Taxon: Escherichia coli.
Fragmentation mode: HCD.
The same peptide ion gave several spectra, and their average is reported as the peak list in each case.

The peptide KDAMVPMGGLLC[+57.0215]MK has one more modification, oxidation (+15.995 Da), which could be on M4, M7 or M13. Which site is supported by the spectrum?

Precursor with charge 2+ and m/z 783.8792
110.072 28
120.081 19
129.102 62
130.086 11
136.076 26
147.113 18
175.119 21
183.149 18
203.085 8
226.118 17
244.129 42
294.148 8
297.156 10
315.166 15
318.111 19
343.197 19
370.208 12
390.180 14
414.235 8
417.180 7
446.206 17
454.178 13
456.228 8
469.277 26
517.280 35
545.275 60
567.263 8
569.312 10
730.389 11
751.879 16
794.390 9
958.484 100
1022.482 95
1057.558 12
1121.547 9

M13 carries the modification: KDAMVPMGGLLC[+57.0215]M[+15.9949]K. With the modification on M13 there is a fit to y2 at 294.148, y3 at 454.178 and y7 at 794.390; with it on M7 there is not. b4 at 446.206, b5 at 545.275 and y9 at 1022.482 can be explained by M13 but not by M4.

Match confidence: 0.99
Peak assignments: 129.102 y1-H2O | 130.086 y1-NH3 | 147.113 y1 | 203.085 int(AM) | 226.118 b2-H2O | 244.129 b2 | 294.148 y2 | 297.156 b3-H2O | 315.166 b3 | 318.111 int(DAM) | 390.180 y3-CH4SO | 417.180 int(DAMV) | 446.206 b4 | 454.178 y3 | 456.228 int(PMGGL) | 517.280 a5 | 545.275 b5 | 567.263 y4 | 569.312 int(PMGGLL) | 730.389 y7-CH4SO | 751.879 parent-CH4SO++ | 794.390 y7 | 958.484 y9-CH4SO | 1022.482 y9 | 1057.558 y10-CH4SO | 1121.547 y10